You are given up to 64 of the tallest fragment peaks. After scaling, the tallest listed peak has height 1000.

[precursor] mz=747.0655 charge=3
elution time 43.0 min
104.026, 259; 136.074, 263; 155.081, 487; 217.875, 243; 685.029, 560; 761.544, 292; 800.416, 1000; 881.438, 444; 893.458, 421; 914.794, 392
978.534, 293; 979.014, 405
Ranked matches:
* SVPGISVPDALIERLTEAEDK	60%
Precursor neutral mass: 2238.175 Da
Peak identities: 685.029 -> y19³⁺, 800.416 -> y14²⁺, 893.458 -> y16²⁺, 978.534 -> y18²⁺

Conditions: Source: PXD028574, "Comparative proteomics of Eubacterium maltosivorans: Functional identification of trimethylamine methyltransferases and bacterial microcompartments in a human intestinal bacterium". The analysed material came from Eubacterium maltosivorans. Recorded for this sample: material: cells; medium: basal medium with 2.5 g/L peptone and 2.5 g/L yeast extract; time: late exponential phase. Enzyme used for proteolysis: trypsin. Data were collected with HCD fragmentation on Orbitrap Exploris 480.